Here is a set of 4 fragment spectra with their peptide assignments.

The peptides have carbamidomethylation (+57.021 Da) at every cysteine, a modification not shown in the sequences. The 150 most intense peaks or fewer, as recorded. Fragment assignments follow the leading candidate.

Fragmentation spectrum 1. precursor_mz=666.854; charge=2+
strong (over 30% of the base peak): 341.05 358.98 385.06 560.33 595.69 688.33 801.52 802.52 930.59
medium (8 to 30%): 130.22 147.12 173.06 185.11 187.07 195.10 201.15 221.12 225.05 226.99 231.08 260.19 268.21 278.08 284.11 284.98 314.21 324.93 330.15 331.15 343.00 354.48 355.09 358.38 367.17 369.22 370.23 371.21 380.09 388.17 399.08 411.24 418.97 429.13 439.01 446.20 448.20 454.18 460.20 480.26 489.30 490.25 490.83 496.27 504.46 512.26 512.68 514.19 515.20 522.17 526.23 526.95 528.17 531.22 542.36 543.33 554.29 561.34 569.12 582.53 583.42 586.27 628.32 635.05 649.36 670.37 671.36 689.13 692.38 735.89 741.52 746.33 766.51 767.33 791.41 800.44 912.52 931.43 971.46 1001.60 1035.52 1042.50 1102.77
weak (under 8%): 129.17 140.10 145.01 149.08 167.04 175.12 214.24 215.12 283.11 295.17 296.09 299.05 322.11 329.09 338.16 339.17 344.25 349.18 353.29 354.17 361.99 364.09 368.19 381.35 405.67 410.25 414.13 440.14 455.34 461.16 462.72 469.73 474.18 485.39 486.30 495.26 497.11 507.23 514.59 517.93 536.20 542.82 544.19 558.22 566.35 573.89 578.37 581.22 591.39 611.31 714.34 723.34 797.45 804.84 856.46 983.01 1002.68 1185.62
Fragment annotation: y(1) +K = 147.12, y(2) +I = 260.19, y(3) +Q = 388.17, y(4) +T = 489.30, y(5) +A = 560.33, y(6) +Q = 688.33, y(7) +L = 801.52, y(8) +E = 930.59, y(9) +A = 1001.60, y(10) +T = 1102.77, b(2) +ET = 231.08, y(1)-H2O = 129.17, y(3)-H2O = 370.23, y(5)-H2O = 542.36, y(6)-H2O = 670.37, y(6)-NH3 = 671.36, y(8)-H2O = 912.52, y(11)-H2O = 1185.62, b(3)-H2O = 314.21, b(4)-H2O = 385.06, b(5)-H2O = 514.19, y(7) isotope = 802.52, y(8) isotope = 931.43, y(9) isotope = 1002.68
Peptide matches:
1. ETTAELQATQIK, 99%
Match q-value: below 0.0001

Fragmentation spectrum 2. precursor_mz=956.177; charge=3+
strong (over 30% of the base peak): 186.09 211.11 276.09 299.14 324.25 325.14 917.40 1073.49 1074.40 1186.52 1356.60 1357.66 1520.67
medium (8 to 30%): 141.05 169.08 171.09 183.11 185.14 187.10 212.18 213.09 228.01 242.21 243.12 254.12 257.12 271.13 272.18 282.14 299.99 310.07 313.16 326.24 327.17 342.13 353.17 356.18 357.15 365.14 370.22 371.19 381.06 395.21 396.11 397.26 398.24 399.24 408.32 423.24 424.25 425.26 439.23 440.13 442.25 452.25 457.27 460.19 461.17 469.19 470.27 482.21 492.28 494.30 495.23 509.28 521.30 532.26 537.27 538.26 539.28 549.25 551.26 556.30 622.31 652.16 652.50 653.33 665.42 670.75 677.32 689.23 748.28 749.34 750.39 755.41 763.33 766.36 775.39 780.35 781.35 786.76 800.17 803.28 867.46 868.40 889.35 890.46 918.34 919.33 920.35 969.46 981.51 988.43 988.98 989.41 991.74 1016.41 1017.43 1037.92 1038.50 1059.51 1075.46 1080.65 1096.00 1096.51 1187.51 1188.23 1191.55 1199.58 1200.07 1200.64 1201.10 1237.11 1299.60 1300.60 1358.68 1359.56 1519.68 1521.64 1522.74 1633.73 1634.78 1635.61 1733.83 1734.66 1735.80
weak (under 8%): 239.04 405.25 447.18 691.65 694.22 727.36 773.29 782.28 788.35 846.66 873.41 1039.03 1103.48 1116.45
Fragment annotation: y(2) +TR = 276.09, y(3) +E = 405.25, y(4) +S = 492.28, y(5) +C = 652.16, y(6) +Q = 780.35, y(7) +H = 917.40, y(8) +V = 1016.41, y(9) +G = 1073.49, y(10) +L = 1186.52, y(11) +L = 1299.60, y(12) +G = 1356.60, y(13) +Y = 1519.68, y(15) +TL = 1733.83, y(15)^2 = 867.46, y(17)^2 +NQ = 988.98, y(18)^2 +V = 1038.50, y(21)^2 +PIL = 1200.07, b(2) +AN = 186.09, b(3) +I = 299.14, b(4) +V = 398.24, b(5) +A = 469.19, b(22)^2 = 1188.23, b(2)-NH3 = 169.08, b(3)-NH3 = 282.14, b(5)-NH3 = 452.25, b(6)-NH3 = 549.25, b(9)-H2O = 873.41, a(3) = 271.13, a(4) = 370.22, y(6) isotope = 781.35, y(7) isotope = 918.34, y(9) isotope = 1074.40, y(10) isotope = 1187.51, y(13) isotope = 1520.67
Peptide matches:
1. ANIVAPILVNQTLYGLLGVHQCSETR, 99%
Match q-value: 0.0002

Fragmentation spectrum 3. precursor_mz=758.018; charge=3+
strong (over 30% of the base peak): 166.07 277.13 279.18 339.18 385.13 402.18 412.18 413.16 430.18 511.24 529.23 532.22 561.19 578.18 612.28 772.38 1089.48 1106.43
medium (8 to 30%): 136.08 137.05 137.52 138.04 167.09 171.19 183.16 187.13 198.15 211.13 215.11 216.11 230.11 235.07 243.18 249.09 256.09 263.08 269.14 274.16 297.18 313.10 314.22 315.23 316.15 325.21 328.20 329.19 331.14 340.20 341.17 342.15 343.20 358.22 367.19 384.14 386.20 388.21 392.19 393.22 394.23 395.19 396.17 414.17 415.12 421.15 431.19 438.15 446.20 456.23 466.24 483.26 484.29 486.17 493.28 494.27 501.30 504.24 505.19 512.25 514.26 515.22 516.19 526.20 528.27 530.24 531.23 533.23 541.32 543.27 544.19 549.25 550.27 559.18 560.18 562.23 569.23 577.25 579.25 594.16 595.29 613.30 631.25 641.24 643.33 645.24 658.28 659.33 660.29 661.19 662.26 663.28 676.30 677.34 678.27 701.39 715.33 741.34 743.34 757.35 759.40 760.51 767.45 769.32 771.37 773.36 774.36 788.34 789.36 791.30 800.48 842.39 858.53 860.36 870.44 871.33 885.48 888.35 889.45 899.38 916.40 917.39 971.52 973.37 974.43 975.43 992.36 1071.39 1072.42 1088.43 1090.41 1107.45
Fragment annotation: y(1) +F = 166.07, y(2) +I = 279.18, y(6) = 771.37, b(2) +VD = 215.11, b(3) +N = 329.19, b(4) +T = 430.18, b(5) +V = 529.23, b(6) +F = 676.30, b(7) +D = 791.30, b(9) +SN = 992.36, b(10) +N = 1106.43, b(4)-H2O = 412.18, b(5)-H2O = 511.24, b(6)-H2O = 658.28, b(8)-H2O = 860.36, b(9)-H2O = 974.43, b(9)-NH3 = 975.43, a(2) = 187.13, b(4)-H2O isotope = 413.16, b(4) isotope = 431.19, b(5) isotope = 530.24, b(10) isotope = 1107.45
Peptide matches:
1. VDNTVFDSNNPLQGTDFEIF, 99%
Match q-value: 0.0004

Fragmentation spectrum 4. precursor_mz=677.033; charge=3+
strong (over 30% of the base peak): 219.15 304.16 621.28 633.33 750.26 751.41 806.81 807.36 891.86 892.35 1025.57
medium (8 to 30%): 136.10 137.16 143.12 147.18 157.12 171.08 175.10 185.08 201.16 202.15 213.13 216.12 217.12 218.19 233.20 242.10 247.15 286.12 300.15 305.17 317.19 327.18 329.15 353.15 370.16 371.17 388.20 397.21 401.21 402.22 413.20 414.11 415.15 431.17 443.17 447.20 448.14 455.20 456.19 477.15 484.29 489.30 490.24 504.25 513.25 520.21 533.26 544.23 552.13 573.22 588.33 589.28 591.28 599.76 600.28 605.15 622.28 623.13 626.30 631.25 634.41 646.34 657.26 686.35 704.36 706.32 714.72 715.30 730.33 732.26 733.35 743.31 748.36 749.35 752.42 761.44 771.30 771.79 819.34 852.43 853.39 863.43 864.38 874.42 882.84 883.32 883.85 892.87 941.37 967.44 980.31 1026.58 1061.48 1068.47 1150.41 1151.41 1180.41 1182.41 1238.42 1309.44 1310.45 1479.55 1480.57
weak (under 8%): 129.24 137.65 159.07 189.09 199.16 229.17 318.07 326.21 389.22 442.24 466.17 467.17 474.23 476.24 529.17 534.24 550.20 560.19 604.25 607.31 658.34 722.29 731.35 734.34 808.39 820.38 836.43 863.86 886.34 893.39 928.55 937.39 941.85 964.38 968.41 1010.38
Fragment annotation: y(1) +K = 147.18, y(4) +GLA = 388.20, y(5) +T = 489.30, y(6) +V = 588.33, y(8) +TY = 852.43, y(9) +D = 967.44, y(9)^2 = 484.29, y(10) +T = 1068.47, b(2) +EV = 229.17, b(4) +YK = 520.21, b(5) +A = 591.28, b(6) +L = 704.36, b(7) +G = 761.44, b(8) +I = 874.42, y(1)-H2O = 129.24, b(6)-H2O = 686.35, a(2) or y(2)-NH3 = 201.16, immonium Y = 136.10, y(5) isotope = 490.24, y(8) isotope = 853.39, y(9) isotope = 968.41
Peptide matches:
1. EVYKALGISTDTYVTGLAK, 99%
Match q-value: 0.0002

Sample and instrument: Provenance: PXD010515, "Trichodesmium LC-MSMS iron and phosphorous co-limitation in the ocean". Organism: Trichodesmium erythraeum IMS101. Experimental condition: strain: IMS101. The digest was prepared with trypsin. Instrument | Orbitrap Fusion. Fragment masses are of low resolution, good to about 0.5 m/z.